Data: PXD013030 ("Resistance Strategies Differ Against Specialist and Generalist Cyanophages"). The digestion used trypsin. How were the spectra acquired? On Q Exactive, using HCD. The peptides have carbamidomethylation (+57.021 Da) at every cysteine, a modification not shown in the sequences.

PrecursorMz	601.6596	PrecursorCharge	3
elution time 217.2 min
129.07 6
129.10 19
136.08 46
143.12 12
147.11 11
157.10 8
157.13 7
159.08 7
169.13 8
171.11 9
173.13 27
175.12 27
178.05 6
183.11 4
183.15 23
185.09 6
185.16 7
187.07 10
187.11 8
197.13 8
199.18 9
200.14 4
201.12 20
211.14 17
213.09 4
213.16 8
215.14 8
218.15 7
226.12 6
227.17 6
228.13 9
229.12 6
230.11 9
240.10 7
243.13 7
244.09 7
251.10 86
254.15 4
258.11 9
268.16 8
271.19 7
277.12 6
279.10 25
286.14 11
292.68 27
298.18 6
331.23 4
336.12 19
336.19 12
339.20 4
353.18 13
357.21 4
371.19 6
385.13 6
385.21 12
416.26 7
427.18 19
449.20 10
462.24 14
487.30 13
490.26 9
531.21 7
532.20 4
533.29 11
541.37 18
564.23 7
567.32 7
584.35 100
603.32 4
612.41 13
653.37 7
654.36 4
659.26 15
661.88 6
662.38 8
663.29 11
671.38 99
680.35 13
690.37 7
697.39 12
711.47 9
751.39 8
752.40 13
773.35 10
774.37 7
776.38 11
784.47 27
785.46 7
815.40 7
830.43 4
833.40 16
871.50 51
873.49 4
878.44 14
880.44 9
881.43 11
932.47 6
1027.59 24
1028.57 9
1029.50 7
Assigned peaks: y(1) (175.12); y(3) (416.26); y(4) (487.30); y(5) (584.35); y(5)++ (292.68); y(6) (671.38); y(6)++ (336.19); y(7) (784.47); y(8) (871.50); y(10) (1027.59); b(2) (279.10); b(3) (336.12); b(4) (449.20); b(5) (564.23); b(6) (663.29); b(7) (776.38); b(8) (833.40); b(9) (932.47); y(5)-NH3 (567.32); y(6)-H2O (653.37); b(8)-H2O (815.40); a(2) (251.10); int. GV-CO (129.10); int. GL-CO (143.12); int. GV (157.10); int. GL (171.11); int. SI-CO (173.13); int. SI-H2O (183.11); int. SP (185.09); int. VL-CO (185.16); int. VS (187.11); int. SI (201.12); int. VL (213.16); int. LD (229.12); int. GLD (286.14); int. ISP (298.18); int. LGVS (357.21); int. GLDV (385.21); imm(Y) (136.08)
Putative peptide: DYGLDVLGVSISPAQIR - very strong
Mods: none | Calculated monoisotopic mass: 1801.9574 Da | Intensity explained: 61% | Bonds covered: 14 of 16